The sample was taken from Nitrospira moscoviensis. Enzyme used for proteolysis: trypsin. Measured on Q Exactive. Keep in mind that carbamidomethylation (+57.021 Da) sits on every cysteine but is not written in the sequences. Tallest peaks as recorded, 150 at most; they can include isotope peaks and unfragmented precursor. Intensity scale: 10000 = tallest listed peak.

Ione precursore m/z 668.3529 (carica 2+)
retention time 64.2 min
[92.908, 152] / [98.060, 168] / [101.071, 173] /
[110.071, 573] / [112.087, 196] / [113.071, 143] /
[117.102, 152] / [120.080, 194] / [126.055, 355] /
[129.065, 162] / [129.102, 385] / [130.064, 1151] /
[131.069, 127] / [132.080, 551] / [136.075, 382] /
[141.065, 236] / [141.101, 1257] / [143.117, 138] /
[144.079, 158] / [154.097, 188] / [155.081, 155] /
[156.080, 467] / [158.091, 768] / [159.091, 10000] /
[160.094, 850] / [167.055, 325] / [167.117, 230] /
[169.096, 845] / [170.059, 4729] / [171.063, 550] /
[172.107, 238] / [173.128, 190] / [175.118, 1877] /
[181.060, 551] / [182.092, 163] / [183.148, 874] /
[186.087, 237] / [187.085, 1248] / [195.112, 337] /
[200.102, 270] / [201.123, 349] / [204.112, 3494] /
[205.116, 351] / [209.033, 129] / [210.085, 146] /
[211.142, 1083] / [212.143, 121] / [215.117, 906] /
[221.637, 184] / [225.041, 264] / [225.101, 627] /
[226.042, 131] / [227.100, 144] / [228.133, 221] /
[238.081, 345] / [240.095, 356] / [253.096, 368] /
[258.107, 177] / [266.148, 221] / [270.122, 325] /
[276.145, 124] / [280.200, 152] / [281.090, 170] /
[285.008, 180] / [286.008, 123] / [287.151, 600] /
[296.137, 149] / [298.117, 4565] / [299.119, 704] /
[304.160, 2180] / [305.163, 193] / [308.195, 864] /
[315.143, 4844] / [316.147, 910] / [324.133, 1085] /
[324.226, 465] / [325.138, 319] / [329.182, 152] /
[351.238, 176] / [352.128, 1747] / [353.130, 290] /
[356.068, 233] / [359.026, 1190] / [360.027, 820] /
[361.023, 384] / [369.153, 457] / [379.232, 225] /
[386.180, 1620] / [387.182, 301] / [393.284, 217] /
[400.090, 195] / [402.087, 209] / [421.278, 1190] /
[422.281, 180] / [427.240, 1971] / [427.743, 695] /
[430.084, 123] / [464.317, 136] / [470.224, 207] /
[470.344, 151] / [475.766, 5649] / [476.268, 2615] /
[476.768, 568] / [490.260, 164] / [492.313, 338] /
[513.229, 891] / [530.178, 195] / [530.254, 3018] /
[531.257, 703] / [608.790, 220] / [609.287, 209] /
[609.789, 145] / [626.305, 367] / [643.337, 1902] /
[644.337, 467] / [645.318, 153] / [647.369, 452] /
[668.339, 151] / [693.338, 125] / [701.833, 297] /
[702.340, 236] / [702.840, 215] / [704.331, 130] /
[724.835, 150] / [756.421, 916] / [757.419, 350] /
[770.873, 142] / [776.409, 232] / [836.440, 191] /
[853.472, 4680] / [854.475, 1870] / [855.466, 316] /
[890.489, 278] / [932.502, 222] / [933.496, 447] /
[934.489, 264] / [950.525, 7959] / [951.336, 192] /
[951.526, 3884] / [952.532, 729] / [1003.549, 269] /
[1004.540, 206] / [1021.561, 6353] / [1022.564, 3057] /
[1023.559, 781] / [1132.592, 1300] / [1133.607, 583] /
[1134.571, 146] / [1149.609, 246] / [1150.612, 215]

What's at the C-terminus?
R, that is, arginine.

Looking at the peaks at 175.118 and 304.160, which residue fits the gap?
Taking the difference yields 129.042, in agreement with glutamate (E), residue mass 129.043.

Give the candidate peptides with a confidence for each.
WQAPPILPEER 99%

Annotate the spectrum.
175.118 → y1 +R
304.160 → y2 +E
530.254 → y4 +PE
643.337 → y5 +L
756.421 → y6 +I
853.472 → y7 +P
427.240 → y7++
950.525 → y8 +P
475.766 → y8++
1021.561 → y9 +A
1149.609 → y10 +Q
315.143 → b2 +WQ
386.180 → b3 +A
158.091 → y1-NH3
513.229 → y4-NH3
626.305 → y5-NH3
836.440 → y7-NH3
933.496 → y8-NH3
1003.549 → y9-H2O
1004.540 → y9-NH3
1132.592 → y10-NH3
298.117 → b2-NH3
369.153 → b3-NH3
287.151 → a2
141.101 → int. AP-CO
167.117 → int. PP-CO
169.096 → int. AP
172.107 → int. QA-CO
183.148 → int. PI-CO
195.112 → int. PP
200.102 → int. QA
211.142 → int. PI
227.100 → int. PE
266.148 → int. APP
308.195 → int. PPI
324.226 → int. PIL
379.232 → int. APPI
421.278 → int. PPIL
647.369 → int. PPILPE
101.071 → immonium Q
112.087 → immonium R-NH3
159.091 → immonium W
160.094 → immonium W 13C
212.143 → int. PI 13C
299.119 → b2-NH3 13C
305.163 → y2 13C
316.147 → b2 13C
387.182 → b3 13C
422.281 → int. PPIL 13C
427.743 → y7++ 13C
476.268 → y8++ 13C
476.768 → y8++ 13C2
531.257 → y4 13C
644.337 → y5 13C
757.419 → y6 13C
854.475 → y7 13C
951.526 → y8 13C
952.532 → y8 13C2
1022.564 → y9 13C
1023.559 → y9 13C2
1150.612 → y10 13C